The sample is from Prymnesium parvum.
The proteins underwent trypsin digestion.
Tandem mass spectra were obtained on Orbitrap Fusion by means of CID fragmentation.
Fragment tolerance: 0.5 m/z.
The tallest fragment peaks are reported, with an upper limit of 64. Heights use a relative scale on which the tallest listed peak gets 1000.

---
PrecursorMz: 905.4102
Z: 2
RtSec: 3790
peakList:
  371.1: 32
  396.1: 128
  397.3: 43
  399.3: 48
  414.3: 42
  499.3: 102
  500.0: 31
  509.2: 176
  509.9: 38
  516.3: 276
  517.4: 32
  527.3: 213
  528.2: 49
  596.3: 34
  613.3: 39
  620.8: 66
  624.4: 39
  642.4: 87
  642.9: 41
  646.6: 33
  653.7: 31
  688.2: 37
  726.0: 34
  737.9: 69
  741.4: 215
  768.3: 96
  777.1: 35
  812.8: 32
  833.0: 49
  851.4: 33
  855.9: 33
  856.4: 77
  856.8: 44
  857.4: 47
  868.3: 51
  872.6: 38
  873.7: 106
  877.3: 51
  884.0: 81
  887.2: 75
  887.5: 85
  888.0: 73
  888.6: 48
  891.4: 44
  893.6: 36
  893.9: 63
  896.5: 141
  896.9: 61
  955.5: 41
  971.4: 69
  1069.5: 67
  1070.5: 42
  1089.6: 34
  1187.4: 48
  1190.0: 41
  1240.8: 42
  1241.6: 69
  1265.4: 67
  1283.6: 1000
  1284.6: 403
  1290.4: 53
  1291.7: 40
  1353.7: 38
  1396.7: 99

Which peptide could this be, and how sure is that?
1) EGVQLPGSADDGPAPEDR - 0.99

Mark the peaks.
- 396.1: b4-H2O
- 414.3: b4
- 499.3: a5
- 509.2: b5-H2O
- 516.3: y4
- 517.4: y4+i
- 527.3: b5
- 528.2: b5+i
- 596.3: a6
- 624.4: b6
- 642.4: y13^2
- 741.4: y7
- 768.3: b8
- 856.4: y8
- 896.5: precursor-H2O^2
- 971.4: y9
- 1069.5: b11
- 1070.5: b11+i
- 1283.6: y13
- 1284.6: y13+i
- 1396.7: y14

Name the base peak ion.
m/z 1283.6 = y13; the last 13 residues (PGSADDGPAPEDR), charge 1+.

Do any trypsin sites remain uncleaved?
Missed sites: 0.

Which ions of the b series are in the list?
b4, b5, b6, b8 and b11.

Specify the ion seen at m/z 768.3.
The peak at m/z 768.3 is b8: the first 8 residues (EGVQLPGS), charge 1+.